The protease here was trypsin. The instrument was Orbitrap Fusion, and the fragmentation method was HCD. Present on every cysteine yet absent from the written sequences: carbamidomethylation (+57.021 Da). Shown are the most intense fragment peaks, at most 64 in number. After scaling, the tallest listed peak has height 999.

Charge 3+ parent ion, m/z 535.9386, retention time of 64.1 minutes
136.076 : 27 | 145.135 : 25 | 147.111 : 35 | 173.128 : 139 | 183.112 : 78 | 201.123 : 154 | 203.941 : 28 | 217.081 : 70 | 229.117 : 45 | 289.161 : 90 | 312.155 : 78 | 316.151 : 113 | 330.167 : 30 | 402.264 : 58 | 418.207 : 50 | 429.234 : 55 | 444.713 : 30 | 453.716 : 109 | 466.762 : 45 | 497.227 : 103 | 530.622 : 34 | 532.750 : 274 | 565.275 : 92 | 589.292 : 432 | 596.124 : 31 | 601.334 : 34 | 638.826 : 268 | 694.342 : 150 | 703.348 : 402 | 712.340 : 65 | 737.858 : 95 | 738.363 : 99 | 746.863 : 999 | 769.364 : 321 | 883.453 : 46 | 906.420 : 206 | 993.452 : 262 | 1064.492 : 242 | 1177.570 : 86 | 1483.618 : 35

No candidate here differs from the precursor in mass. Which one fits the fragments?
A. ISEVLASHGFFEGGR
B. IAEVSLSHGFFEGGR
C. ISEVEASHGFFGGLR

Option A: ISEVLASHGFFEGGR. Ion types: b and y; matched: 19 for A, 10 for B and 8 for C.

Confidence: 99%
Fragment ions: a2 at 173.13, b2-H2O at 183.11, b2 at 201.12, int SE at 217.08, int EV at 229.12, y3 at 289.16, b3-H2O at 312.16, int SEV at 316.15, b3 at 330.17, y4 at 418.21, b4 at 429.23, y8-H2O(2+) at 444.71, y8(2+) at 453.72, y9(2+) at 497.23, y10(2+) at 532.75, y5 at 565.28, y11(2+) at 589.29, y12(2+) at 638.83, y6-H2O at 694.34, y13(2+) at 703.35, y6 at 712.34, y14-H2O(2+) at 737.86, y14-NH3(2+) at 738.36, y14(2+) at 746.86, y7 at 769.36, y8 at 906.42, y9 at 993.45, y10 at 1064.49, y11 at 1177.57